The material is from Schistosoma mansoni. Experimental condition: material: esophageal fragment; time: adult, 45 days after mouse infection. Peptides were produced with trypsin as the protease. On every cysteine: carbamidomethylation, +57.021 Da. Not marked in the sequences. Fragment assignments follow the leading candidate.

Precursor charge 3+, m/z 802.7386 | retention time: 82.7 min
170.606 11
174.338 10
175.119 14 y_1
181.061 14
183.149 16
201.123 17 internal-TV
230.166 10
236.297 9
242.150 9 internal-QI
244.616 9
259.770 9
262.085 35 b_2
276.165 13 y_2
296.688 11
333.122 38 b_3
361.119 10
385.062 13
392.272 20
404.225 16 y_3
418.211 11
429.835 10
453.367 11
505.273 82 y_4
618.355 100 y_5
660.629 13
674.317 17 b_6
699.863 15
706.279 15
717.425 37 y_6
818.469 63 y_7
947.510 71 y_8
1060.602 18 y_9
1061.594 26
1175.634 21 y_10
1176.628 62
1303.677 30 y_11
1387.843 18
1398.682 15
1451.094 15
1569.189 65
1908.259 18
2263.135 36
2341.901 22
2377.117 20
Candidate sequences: {"NM[Oxidation]AIEVMGQIQDLETVLTQTR": 0.99}
PTMs: oxidation on M2; Elemental formula: C100H172N28O36S2; Monoisotopic mass: 2405.1930 Da; Precursor error: +0.4 ppm; Bond coverage: 14 of 20; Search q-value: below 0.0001; Neutral mass: 2405.194 Da; Order not fixed by the main ion series: N1-M2, I4-V6, M7-I10